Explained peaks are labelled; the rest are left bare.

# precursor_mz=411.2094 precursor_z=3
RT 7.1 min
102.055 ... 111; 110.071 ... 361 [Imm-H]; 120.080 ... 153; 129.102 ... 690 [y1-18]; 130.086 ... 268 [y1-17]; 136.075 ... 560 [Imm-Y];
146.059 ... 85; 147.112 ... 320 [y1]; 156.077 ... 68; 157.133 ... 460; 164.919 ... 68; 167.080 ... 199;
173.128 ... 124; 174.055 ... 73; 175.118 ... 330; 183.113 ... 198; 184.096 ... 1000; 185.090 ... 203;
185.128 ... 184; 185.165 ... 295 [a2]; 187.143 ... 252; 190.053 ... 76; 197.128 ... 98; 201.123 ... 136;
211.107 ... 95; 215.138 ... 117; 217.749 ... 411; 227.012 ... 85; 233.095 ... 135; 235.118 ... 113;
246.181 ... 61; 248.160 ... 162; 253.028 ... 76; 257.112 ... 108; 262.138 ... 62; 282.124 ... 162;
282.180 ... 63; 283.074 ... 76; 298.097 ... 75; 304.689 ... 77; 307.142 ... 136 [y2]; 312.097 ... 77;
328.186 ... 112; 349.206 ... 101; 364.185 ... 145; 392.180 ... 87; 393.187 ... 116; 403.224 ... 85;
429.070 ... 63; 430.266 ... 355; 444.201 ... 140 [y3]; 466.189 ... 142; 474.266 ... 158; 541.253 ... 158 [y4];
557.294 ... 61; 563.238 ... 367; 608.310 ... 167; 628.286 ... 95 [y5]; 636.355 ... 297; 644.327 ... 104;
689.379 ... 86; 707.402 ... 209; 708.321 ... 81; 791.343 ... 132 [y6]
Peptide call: IVK(succ)YSPHC(cam)K
Confidence in the match: 75%
Measured neutral mass: 1230.606 Da

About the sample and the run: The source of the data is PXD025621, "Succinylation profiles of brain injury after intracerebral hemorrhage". The origin of the sample is Mus musculus. The sample: strain: C57BL/6; material: brain tissue; treatment: sham (saline injection); time: 3 days after surgery; extract: succinyllysine-enriched peptides. Proteins were digested with trypsin. Note that the data were acquired on Q Exactive HF with HCD fragmentation.